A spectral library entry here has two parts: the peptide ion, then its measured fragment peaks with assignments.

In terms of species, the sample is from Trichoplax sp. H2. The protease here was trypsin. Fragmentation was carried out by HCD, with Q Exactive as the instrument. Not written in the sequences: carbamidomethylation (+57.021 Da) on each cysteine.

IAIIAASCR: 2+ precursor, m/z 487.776
68.860	1	?
69.070	3	?
70.066	15	?
72.081	15	?
84.045	4	?
84.081	10	?
86.093	1	?
86.097	100	imm L/I
87.056	5	?
88.040	2	?
96.754	3	?
96.760	2	?
101.071	8	?
102.055	2	?
110.071	2	?
110.319	1	?
116.016	1	?
120.081	16	?
129.102	15	?
130.086	3	?
136.076	8	?
142.104	1	?
143.118	1	?
147.112	6	?
157.061	2	?
157.133	11	a2
159.092	2	?
159.112	33	?
173.129	1	?
175.119	10	y1
183.112	2	?
185.128	16	b2
185.165	2	?
187.107	6	?
187.143	9	?
199.180	15	int II-CO
201.123	6	?
203.066	2	?
206.298	1	?
214.154	3	?
223.106	2	?
227.175	3	int II
228.135	2	?
229.118	2	?
231.061	2	?
234.145	2	?
242.149	1	?
253.190	2	?
262.152	1	?
298.211	6	b3
302.199	1	?
319.171	2	?
325.118	1	?
326.002	1	?
469.276	1	?
479.776	2	?
493.216	5	y4
564.254	15	y5
589.315	2	?
660.356	2	?
677.345	9	y6
743.439	2	?
748.341	3	?
788.340	2	?
How sure: 0.95